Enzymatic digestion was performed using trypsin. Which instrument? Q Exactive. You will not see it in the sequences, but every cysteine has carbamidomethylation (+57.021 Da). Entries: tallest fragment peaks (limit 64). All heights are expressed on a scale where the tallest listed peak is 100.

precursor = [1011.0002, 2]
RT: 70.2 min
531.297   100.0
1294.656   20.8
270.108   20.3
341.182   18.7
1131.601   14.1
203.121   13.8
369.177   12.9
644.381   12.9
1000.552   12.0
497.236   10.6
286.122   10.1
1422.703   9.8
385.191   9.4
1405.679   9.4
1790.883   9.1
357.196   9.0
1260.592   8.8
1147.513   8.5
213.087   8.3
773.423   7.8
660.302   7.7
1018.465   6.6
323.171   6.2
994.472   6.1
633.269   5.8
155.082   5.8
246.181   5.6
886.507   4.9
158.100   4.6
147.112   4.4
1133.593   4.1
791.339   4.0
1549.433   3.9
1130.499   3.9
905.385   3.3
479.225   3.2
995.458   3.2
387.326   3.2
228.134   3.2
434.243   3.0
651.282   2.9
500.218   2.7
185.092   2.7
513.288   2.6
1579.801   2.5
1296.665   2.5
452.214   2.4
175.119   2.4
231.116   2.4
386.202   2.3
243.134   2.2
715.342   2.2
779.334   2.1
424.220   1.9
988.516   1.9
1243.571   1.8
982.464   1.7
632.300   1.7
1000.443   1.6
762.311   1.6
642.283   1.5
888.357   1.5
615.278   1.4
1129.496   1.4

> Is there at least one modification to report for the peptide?
No reportable modification.

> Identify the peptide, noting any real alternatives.
- MVPDGVQYMNLEIPGMVK: secure

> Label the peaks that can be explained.
147.112 = y1, 155.082 = internal PG, 185.092 = internal PD-CO, 203.121 = a2, 213.087 = internal PD, 228.134 = internal VQ, 231.116 = b2, 243.134 = internal LE, 246.181 = y2, 270.108 = internal PDG, 286.122 = internal PGM, 369.177 = internal VPDG, 385.191 = internal PGMV, 434.243 = y4, 497.236 = internal PDGVQ, 500.218 = b5, 531.297 = y5, 644.381 = y6, 660.302 = internal PDGVQY, 773.423 = y7, 886.507 = y8, 1000.552 = y9, 1131.601 = y10, 1294.656 = y11, 1405.679 = y12-NH3, 1422.703 = y12, 1790.883 = y16

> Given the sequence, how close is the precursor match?
Error +1.3 ppm vs. calculated m/z 1010.9989.

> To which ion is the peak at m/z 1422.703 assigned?
m/z 1422.703 corresponds to y12, i.e. the last 12 residues (QYMNLEIPGMVK), charge 1+.